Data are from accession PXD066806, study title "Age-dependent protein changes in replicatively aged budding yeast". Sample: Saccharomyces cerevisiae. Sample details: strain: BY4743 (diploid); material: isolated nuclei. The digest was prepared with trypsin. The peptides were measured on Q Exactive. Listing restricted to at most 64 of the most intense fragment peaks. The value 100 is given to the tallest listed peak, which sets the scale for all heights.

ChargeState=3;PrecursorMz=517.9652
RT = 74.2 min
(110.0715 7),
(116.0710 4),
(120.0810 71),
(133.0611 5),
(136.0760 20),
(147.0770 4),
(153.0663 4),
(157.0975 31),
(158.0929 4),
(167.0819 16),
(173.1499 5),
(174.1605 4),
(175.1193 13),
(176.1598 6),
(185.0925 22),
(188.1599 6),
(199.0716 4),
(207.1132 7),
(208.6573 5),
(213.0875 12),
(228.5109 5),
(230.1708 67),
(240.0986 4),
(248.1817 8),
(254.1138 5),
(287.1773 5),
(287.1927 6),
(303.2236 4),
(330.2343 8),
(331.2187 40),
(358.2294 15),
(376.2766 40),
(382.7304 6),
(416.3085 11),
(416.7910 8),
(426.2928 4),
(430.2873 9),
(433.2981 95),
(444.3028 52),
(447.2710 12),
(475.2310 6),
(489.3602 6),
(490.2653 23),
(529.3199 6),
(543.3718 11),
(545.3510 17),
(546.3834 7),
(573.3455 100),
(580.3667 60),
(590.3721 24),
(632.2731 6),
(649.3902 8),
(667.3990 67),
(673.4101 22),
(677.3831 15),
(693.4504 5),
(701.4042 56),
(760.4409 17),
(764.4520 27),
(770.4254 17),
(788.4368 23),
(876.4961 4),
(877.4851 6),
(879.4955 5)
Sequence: (tmt)-TIEQSPSFGK(tmt)
Conf.: secure
Runners-up: none close
Elemental formula: C64[13C]8H116N14[15N]2O21; Monoisotopic mass: 1550.8710 Da; Mass error: +1.8 ppm; Explained intensity: 73%; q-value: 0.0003; Neutral mass: 1550.874 Da; Order not fixed by the main ion series: none
Assignments:
(110.0715 7) "unknown",
(116.0710 4) "unknown",
(120.0810 71) "immonium F",
(133.0611 5) "unknown",
(136.0760 20) "unknown",
(147.0770 4) "unknown",
(153.0663 4) "unknown",
(157.0975 31) "int. SP-CO",
(158.0929 4) "unknown",
(167.0819 16) "int. SP-H2O",
(173.1499 5) "unknown",
(174.1605 4) "unknown",
(175.1193 13) "unknown",
(176.1598 6) "unknown",
(185.0925 22) "int. SP",
(188.1599 6) "unknown",
(199.0716 4) "unknown",
(207.1132 7) "unknown",
(208.6573 5) "unknown",
(213.0875 12) "unknown",
(228.5109 5) "unknown",
(230.1708 67) "tag ion",
(240.0986 4) "unknown",
(248.1817 8) "unknown",
(254.1138 5) "unknown",
(287.1773 5) "unknown",
(287.1927 6) "unknown",
(303.2236 4) "a1",
(330.2343 8) "unknown",
(331.2187 40) "b1",
(358.2294 15) "unknown",
(376.2766 40) "y1",
(382.7304 6) "y5 2+",
(416.3085 11) "a2",
(416.7910 8) "unknown",
(426.2928 4) "b2-H2O",
(430.2873 9) "unknown",
(433.2981 95) "y2",
(444.3028 52) "b2",
(447.2710 12) "unknown",
(475.2310 6) "unknown",
(489.3602 6) "unknown",
(490.2653 23) "unknown",
(529.3199 6) "unknown",
(543.3718 11) "unknown",
(545.3510 17) "a3",
(546.3834 7) "unknown",
(573.3455 100) "b3",
(580.3667 60) "y3",
(590.3721 24) "unknown",
(632.2731 6) "unknown",
(649.3902 8) "y4-H2O",
(667.3990 67) "y4",
(673.4101 22) "a4",
(677.3831 15) "unknown",
(693.4504 5) "unknown",
(701.4042 56) "b4",
(760.4409 17) "a5",
(764.4520 27) "y5",
(770.4254 17) "b5-H2O",
(788.4368 23) "b5",
(876.4961 4) "unknown",
(877.4851 6) "unknown",
(879.4955 5) "unknown"